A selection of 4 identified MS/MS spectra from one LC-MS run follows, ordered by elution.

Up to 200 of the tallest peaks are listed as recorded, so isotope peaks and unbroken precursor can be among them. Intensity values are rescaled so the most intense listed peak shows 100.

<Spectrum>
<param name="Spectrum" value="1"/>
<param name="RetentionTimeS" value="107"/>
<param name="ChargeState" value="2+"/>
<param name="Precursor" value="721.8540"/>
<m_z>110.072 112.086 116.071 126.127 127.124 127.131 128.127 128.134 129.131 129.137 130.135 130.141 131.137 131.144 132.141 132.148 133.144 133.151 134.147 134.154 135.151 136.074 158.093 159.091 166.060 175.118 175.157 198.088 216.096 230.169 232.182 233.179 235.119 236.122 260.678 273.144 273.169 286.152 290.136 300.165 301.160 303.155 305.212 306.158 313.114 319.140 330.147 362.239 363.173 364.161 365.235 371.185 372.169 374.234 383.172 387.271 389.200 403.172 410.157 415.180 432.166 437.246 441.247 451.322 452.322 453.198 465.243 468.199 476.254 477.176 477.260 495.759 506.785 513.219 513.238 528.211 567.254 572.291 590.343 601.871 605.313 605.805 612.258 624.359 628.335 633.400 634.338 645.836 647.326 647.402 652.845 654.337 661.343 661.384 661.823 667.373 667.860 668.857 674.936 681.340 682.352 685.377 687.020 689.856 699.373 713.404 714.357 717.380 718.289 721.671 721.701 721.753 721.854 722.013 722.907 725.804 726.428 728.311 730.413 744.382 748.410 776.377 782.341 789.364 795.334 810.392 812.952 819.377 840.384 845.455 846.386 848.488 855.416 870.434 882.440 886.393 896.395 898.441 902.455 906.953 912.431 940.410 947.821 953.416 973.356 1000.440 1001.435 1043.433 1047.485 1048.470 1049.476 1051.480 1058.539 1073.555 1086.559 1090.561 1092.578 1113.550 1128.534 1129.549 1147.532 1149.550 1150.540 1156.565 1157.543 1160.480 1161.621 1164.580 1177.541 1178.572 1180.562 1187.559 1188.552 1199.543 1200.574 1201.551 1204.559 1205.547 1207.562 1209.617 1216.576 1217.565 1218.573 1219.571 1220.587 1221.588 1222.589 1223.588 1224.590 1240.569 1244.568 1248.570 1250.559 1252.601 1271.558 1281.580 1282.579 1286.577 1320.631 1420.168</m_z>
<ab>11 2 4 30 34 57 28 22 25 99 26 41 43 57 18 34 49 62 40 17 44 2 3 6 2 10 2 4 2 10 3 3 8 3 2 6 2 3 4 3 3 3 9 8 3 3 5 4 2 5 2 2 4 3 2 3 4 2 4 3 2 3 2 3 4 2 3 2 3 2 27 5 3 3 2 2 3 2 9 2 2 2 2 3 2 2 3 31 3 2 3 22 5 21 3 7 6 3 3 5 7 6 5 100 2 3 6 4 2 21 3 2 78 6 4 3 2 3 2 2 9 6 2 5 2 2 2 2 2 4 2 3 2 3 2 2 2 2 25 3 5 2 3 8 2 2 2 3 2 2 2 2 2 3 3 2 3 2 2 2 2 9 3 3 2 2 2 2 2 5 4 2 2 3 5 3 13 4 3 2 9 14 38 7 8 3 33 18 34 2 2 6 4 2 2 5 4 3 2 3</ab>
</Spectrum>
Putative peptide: (tmtpro)-GDIASQNM(ox)MR, strong, 85%
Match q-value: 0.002; Observed mass: 1441.693 Da
Peaks accounted for:
| m/z | ion |
|---|---|
| 689.856 | precursor-CH4SO++ |
| 129.137 | tag reporter |
| 721.854 | precursor++ |
| 133.151 | tag reporter |
| 131.144 | tag reporter |
| 127.131 | tag reporter |
| 133.144 | tag reporter |
| 135.151 | tag reporter |
| 131.137 | tag reporter |
| 130.141 | tag reporter |
| 134.147 | tag reporter |
| 132.148 | tag reporter |
| 127.124 | tag reporter |
| 126.127 | tag reporter |
| 128.127 | tag reporter |
| 477.260 | b2+ |
| 130.135 | tag reporter |
| 129.131 | tag reporter |
| 128.134 | tag reporter |
| 661.384 | b4+ |
| 132.141 | tag reporter |
| 134.154 | tag reporter |
| 175.118 | y1+ |
| 590.343 | b3+ |
| 305.212 | intact tag |
| 748.410 | b5+ |
| 306.158 | y2+ |
| 789.364 | y7-CH4SO+ |
| 1073.555 | b8-CH4SO+ |
| 158.093 | y1-NH3+ |
| 112.086 | immonium R-NH3 |

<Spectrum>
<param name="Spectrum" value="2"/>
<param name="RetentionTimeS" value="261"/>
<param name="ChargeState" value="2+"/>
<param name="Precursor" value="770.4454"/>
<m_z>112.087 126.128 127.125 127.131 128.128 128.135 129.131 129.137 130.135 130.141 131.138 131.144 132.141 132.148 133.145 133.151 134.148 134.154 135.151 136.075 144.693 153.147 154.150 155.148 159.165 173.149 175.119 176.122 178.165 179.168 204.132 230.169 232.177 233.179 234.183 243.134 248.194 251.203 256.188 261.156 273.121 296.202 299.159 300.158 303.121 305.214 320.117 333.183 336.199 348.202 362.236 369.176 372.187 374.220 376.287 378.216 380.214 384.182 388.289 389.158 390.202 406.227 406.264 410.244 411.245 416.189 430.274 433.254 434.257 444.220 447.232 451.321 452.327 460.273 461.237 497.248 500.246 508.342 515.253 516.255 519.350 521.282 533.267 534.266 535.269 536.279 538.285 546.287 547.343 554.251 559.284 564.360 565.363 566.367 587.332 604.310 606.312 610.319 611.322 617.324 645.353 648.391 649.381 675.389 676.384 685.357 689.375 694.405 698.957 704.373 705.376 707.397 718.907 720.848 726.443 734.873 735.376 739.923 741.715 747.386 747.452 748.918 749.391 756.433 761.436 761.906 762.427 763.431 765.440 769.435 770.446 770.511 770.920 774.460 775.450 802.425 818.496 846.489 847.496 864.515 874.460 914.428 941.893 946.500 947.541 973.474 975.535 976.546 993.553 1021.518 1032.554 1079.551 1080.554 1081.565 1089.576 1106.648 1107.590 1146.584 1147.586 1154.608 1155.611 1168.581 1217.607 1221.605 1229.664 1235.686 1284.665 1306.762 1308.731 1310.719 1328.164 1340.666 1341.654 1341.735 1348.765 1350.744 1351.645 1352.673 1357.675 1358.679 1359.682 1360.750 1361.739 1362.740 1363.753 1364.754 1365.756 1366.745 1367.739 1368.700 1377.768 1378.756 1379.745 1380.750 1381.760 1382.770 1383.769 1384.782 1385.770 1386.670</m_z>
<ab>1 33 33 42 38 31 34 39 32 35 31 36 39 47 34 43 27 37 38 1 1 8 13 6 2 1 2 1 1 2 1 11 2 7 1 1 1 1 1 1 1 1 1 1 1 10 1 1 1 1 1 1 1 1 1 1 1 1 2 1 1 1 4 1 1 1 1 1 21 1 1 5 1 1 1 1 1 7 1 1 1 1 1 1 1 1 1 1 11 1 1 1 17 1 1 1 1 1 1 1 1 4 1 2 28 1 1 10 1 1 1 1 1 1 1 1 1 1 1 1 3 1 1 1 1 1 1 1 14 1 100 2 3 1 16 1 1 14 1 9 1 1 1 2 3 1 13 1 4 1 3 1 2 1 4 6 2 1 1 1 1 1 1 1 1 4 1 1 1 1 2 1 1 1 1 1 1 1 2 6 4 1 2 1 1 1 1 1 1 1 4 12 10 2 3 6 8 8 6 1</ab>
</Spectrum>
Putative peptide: (tmtpro)-ELEVAEGGK(tmtpro), very strong, 99%
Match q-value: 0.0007; Observed mass: 1538.876 Da
Peaks accounted for:
| m/z | ion |
|---|---|
| 770.446 | precursor++ |
| 132.148 | tag reporter |
| 133.151 | tag reporter |
| 127.131 | tag reporter |
| 129.137 | tag reporter |
| 132.141 | tag reporter |
| 128.128 | tag reporter |
| 135.151 | tag reporter |
| 134.154 | tag reporter |
| 131.144 | tag reporter |
| 130.141 | tag reporter |
| 133.145 | tag reporter |
| 129.131 | tag reporter |
| 127.125 | tag reporter |
| 126.128 | tag reporter |
| 130.135 | tag reporter |
| 128.135 | tag reporter |
| 131.138 | tag reporter |
| 676.384 | b3+ |
| 134.148 | tag reporter |
| 434.257 | b1+ |
| 565.363 | y3+ |
| 775.450 | b4+ |
| 846.489 | b5+ |
| 765.440 | y5+ |
| 975.535 | b6+ |
| 547.343 | b2+ |
| 694.405 | y4+ |
| 305.214 | intact tag |
| 864.515 | y6+ |
| 508.342 | y2+ |
| 1106.648 | y8+ |
| 451.321 | y1+ |
| 648.391 | a3+ |
| 993.553 | y7+ |
| 406.264 | a1+ |
| 1089.576 | b8+ |
| 1032.554 | b7+ |
| 747.452 | a4+ |
| 947.541 | a6+ |
| 519.350 | a2+ |
| 761.436 | precursor-H2O++ |
| 847.496 | b5+ 13C |
| 452.327 | y1+ 13C |
| 243.134 | internal LE |
| 566.367 | y3+ 13C |
| 300.158 | internal EVA |
| 818.496 | a5+ |
| 976.546 | b6+ 13C |
| 374.220 | y5-H2O++ |

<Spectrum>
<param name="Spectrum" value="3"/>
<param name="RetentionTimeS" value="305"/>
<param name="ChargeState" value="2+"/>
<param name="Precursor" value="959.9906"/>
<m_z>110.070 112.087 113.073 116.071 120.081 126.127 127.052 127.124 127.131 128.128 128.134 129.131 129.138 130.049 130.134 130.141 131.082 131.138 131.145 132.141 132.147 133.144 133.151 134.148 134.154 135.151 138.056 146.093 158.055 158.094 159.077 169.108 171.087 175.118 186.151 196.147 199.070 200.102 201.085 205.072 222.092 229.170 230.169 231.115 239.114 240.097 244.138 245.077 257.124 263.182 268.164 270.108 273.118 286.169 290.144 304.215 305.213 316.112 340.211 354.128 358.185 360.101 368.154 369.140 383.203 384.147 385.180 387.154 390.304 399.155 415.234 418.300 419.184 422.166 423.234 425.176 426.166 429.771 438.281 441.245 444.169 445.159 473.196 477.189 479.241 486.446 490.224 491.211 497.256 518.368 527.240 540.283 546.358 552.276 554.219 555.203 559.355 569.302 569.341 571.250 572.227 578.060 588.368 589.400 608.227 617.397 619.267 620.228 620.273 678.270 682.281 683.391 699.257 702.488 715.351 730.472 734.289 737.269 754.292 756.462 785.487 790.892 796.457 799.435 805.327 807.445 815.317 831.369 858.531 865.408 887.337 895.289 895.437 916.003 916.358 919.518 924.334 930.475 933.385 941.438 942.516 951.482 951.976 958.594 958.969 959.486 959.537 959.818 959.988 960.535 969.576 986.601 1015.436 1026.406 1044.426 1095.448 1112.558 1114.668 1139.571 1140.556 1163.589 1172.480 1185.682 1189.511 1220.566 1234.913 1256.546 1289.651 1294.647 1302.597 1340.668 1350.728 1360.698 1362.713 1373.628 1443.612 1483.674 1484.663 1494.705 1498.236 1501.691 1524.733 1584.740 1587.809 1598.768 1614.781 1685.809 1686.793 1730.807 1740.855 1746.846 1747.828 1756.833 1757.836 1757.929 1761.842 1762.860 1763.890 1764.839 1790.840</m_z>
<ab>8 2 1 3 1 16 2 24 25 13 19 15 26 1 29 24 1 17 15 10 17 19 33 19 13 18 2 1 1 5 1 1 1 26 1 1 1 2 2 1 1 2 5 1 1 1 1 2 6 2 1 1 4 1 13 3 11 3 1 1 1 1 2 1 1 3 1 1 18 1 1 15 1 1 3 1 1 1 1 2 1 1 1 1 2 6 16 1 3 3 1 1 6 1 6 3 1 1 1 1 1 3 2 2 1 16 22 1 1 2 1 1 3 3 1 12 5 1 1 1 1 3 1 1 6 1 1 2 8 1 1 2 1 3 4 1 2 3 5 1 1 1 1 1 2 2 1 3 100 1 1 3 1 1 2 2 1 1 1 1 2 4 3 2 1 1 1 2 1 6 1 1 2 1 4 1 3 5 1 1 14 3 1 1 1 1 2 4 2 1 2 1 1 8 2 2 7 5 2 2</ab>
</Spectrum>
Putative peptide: (tmtpro)-IQALQQQADEAEDR, very strong, 99%
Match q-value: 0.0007; Observed mass: 1917.967 Da
Peaks accounted for:
| m/z | ion |
|---|---|
| 959.988 | precursor++ |
| 133.151 | tag reporter |
| 130.134 | tag reporter |
| 175.118 | y1+ |
| 129.138 | tag reporter |
| 127.131 | tag reporter |
| 130.141 | tag reporter |
| 127.124 | tag reporter |
| 619.267 | y5+ |
| 134.148 | tag reporter |
| 133.144 | tag reporter |
| 128.134 | tag reporter |
| 390.304 | a1+ |
| 135.151 | tag reporter |
| 131.138 | tag reporter |
| 132.147 | tag reporter |
| 126.127 | tag reporter |
| 490.224 | y4+ |
| 617.397 | b3+ |
| 418.300 | b1+ |
| 131.145 | tag reporter |
| 129.131 | tag reporter |
| 1501.691 | y13+ |
| 128.128 | tag reporter |
| 134.154 | tag reporter |
| 290.144 | y2+ |
| 730.472 | b4+ |
| 305.213 | intact tag |
| 132.141 | tag reporter |
| 858.531 | b5+ |
| 1302.597 | y11+ |
| 257.124 | internal QQ |
| 805.327 | y7+ |
| 546.358 | b2+ |
| 1484.663 | y13-NH3+ |
| 933.385 | y8+ |
| 734.289 | y6+ |
| 158.094 | y1-NH3+ |
| 1172.480 | y10-NH3+ |
| 916.358 | y8-NH3+ |
| 1373.628 | y12+ |
| 273.118 | y2-NH3+ |
| 1185.682 | b8+ |
| 1483.674 | y13-H2O+ |
| 316.112 | internal ADE |
| 518.368 | a2+ |
| 986.601 | b6+ |
| 589.400 | a3+ |
| 200.102 | internal QA |
| 1189.511 | y10+ |
| 1044.426 | y9-NH3+ |
| 201.085 | internal EA |
| 441.245 | internal QALQ |
| 245.077 | internal DE |
| 112.087 | immonium R-NH3 |
| 620.273 | y5+ 13C |
| 419.184 | y3+ |
| 444.169 | internal QADE |
| 1114.668 | b7+ |
| 951.976 | precursor-NH3++ 13C |
| 385.180 | internal QQQ |
| 951.482 | precursor-NH3++ |
| 473.196 | y4-NH3+ |
| 958.594 | a6+ |
| 969.576 | b6-NH3+ |

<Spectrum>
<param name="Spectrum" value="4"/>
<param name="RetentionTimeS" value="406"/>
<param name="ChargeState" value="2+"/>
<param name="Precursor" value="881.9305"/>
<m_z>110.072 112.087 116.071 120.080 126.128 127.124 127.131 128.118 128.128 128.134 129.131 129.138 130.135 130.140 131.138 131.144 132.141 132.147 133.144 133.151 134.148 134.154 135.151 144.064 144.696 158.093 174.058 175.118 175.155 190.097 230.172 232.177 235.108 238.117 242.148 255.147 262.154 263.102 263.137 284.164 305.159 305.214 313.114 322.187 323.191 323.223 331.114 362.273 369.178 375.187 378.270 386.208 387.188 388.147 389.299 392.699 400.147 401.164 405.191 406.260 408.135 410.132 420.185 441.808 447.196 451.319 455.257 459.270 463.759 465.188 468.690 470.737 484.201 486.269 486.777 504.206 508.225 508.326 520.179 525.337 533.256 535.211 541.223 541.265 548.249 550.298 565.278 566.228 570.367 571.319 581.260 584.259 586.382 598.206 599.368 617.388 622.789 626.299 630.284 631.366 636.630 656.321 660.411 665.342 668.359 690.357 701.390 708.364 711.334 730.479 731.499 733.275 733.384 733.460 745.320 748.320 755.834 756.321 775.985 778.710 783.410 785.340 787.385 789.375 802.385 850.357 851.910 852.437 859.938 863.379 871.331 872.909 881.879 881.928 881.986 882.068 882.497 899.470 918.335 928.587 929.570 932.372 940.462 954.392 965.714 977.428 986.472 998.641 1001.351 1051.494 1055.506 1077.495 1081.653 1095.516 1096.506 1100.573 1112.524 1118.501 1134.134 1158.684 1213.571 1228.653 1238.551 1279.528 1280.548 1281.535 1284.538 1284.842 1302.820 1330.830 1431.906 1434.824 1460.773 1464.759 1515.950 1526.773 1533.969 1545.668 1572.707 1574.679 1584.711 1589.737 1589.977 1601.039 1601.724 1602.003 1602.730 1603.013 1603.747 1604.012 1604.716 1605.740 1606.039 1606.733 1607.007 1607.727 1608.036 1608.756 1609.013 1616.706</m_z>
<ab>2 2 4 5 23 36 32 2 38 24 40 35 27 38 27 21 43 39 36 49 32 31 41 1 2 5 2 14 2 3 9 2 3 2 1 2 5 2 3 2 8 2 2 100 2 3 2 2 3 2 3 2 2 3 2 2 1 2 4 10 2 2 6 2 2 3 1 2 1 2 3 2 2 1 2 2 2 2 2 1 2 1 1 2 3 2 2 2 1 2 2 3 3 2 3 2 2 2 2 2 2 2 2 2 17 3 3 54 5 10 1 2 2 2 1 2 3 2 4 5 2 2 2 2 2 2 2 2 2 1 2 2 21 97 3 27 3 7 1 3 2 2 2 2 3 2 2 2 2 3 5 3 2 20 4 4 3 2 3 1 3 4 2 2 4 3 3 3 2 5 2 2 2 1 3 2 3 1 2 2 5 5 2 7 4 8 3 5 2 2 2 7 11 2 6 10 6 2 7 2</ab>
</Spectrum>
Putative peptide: (tmtpro)-TFDTNGDGTIDFR, very strong, 99%
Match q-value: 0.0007; Observed mass: 1761.846 Da
Peaks accounted for:
| m/z | ion |
|---|---|
| 322.187 | y2+ |
| 881.928 | precursor++ |
| 708.364 | y6+ |
| 133.151 | tag reporter |
| 132.141 | tag reporter |
| 135.151 | tag reporter |
| 129.131 | tag reporter |
| 132.147 | tag reporter |
| 128.128 | tag reporter |
| 130.140 | tag reporter |
| 133.144 | tag reporter |
| 127.124 | tag reporter |
| 129.138 | tag reporter |
| 127.131 | tag reporter |
| 134.148 | tag reporter |
| 134.154 | tag reporter |
| 130.135 | tag reporter |
| 131.138 | tag reporter |
| 128.134 | tag reporter |
| 126.128 | tag reporter |
| 131.144 | tag reporter |
| 1095.516 | y10+ |
| 668.359 | b3+ |
| 175.118 | y1+ |
| 406.260 | b1+ |
| 305.159 | y2-NH3+ |
| 420.185 | y3-NH3+ |
| 158.093 | y1-NH3+ |
| 120.080 | immonium F |
| 1055.506 | b7+ |
| 235.108 | internal FD-CO |
| 690.357 | y6-H2O+ |
| 1213.571 | b9+ |
| 388.147 | internal DTNG |
| 1077.495 | y10-H2O+ |
| 1112.524 | b8+ |
| 378.270 | a1+ |
| 548.249 | y10++ |
| 305.214 | intact tag |
| 112.087 | immonium R-NH3 |
| 323.191 | y2+ 13C |
| 940.462 | b6+ |
| 977.428 | y9-NH3+ |
| 263.102 | internal FD |
| 387.188 | internal DGTI |
| 550.298 | y4+ |
| 872.909 | precursor-H2O++ |
| 863.379 | y8-NH3+ |
| 525.337 | a2+ |

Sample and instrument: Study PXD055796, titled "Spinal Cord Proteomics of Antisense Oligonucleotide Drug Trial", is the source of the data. The sample was obtained from Homo sapiens. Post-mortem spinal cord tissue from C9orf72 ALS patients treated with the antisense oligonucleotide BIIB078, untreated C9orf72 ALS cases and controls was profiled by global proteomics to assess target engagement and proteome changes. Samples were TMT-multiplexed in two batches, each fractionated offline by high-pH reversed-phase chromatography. The sample: run type: fraction series; material: spinal cord tissue; extract: high-pH reversed-phase peptide fraction; fraction: 54. Protease used: trypsin. Run on Orbitrap Astral, fragmented with HCD.